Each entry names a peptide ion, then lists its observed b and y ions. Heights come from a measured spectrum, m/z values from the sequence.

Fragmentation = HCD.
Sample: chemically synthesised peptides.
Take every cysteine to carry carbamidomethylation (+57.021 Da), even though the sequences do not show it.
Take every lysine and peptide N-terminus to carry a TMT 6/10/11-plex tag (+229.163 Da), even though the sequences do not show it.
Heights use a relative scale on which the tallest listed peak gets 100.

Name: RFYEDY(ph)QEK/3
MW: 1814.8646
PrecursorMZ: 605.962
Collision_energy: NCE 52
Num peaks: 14
193.639 83 b1++
267.173 16 b2++
348.705 10 b3++
376.276 94 y1
386.271 43 b1
413.226 30 b4++
470.740 100 b5++
505.318 51 y2
533.340 11 b2
592.255 5 b6++
633.377 11 y3
696.403 7 b3
825.446 14 b4
940.473 33 b5

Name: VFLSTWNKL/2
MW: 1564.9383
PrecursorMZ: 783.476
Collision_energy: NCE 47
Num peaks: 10
329.239 100 b1
476.307 79 b2
489.360 17 y2
589.391 28 b3
603.403 12 y3
676.423 23 b4
777.471 9 b5
789.482 7 y4
890.530 8 y5
977.562 7 y6

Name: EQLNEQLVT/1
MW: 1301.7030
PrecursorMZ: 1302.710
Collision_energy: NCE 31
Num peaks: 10
359.213 22 b1
487.271 49 b2
600.355 35 b3
714.398 40 b4
816.446 1 y7
843.441 58 b5
944.505 2 y8
971.500 100 b6
1084.584 68 b7
1183.652 37 b8

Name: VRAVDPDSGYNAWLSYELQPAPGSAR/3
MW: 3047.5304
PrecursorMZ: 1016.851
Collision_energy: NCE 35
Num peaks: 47
175.119 8 y1
243.174 1 b2++
244.135 4 y5++
246.156 2 y2
328.180 1 y7++
329.239 2 b1
333.188 1 y3
385.740 61 b5++
390.210 3 y4
434.266 1 b6++
485.340 2 b2
487.262 32 y5
491.780 23 b7++
535.296 2 b8++
556.377 2 b3
558.299 7 y6
563.806 9 b9++
638.320 8 y12++
645.338 19 b10++
655.352 95 y7
702.359 80 b11++
737.878 70 b12++
770.472 100 b5
783.411 22 y8
830.918 22 b13++
887.460 13 b14++
896.495 30 y9
930.976 11 b15++
982.552 15 b7
1012.507 2 b16++
1025.537 23 y10
1069.584 3 b8
1077.029 11 b17++
1126.605 7 b9
1133.571 3 b18++
1188.601 24 y11
1197.600 2 b19++
1275.633 62 y12
1289.669 6 b10
1388.717 31 y13
1403.712 7 b11
1474.749 14 b12
1574.796 9 y14
1645.833 3 y15
1660.828 4 b13
1759.876 1 y16
1773.912 1 b14

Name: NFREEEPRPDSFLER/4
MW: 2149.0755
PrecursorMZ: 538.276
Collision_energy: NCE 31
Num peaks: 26
175.119 19 y1
304.162 1 y2
324.195 3 b3++
344.213 2 b1
388.716 2 b4++
417.246 3 y3
429.893 10 b8+++
432.217 3 y7++
453.238 11 b5++
491.282 3 b2
500.586 33 b10+++
517.759 86 b6++
529.597 2 b11+++
558.793 100 y9++
564.314 3 y4
566.285 1 b7++
578.620 4 b12+++
616.314 8 b13+++
623.315 5 y10++
651.346 19 y5
659.329 28 b14+++
687.836 5 y11++
752.357 6 y12++
766.373 1 y6
863.426 11 y7
867.426 1 b12++

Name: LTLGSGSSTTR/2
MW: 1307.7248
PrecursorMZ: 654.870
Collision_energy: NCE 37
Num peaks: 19
175.119 42 y1
276.167 8 y2
343.254 47 b1
377.214 5 y3
444.302 41 b2
464.246 4 y4
551.278 2 y5
557.386 24 b3
608.300 9 y6
614.407 22 b4
695.332 9 y7
701.440 18 b5
752.353 49 y8
758.461 25 b6
845.493 30 b7
865.437 37 y9
932.525 22 b8
966.485 100 y10
1033.573 13 b9